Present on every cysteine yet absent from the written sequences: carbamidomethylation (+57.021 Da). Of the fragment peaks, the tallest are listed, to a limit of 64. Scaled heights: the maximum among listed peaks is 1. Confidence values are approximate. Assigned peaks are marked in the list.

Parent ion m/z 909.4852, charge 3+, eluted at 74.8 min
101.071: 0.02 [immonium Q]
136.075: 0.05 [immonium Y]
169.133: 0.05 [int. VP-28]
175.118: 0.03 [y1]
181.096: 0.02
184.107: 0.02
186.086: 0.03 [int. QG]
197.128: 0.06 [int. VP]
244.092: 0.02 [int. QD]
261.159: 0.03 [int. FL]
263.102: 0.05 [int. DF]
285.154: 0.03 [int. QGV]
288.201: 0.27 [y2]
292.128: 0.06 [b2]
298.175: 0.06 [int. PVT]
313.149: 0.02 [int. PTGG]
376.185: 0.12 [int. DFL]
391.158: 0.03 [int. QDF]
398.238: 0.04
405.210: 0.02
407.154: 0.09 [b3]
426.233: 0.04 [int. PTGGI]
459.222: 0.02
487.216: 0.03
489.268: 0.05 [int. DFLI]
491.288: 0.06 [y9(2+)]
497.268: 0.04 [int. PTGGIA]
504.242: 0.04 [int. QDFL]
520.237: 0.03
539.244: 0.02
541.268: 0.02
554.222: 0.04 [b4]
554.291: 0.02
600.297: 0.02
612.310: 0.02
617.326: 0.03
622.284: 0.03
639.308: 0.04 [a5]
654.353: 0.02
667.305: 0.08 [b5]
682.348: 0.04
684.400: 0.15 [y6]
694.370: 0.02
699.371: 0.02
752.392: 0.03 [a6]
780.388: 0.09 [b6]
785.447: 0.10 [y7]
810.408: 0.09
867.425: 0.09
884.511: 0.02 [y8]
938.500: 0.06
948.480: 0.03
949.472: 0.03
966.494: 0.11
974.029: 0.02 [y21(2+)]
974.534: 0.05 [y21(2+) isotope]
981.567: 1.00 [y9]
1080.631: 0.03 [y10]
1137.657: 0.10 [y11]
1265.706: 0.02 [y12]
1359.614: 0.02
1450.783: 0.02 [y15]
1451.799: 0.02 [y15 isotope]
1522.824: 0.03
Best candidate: YQDFLIPTGGIAGGAQGVPVTPIADIR
Estimated probability: 0.99
Mods: none
Molecular formula: C124H196N32O37
Error: -3.7 ppm
Bond coverage: 15 of 26
Protein match: Alpha-adducin-like (LOC116291292, A0A6P8HNR1)
Protein positions: 88-114
Termini: one end was not made by the enzyme
Order not shown by the fragments: Y1-Q2, P7-A12, G13-A15, P22-D25

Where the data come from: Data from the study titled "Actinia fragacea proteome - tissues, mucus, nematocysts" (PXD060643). This one is from Actinia fragacea. Sample details: extract: SDT buffer protein extract, trypsin digest. Proteolysis: trypsin. The data come from Q Exactive HF.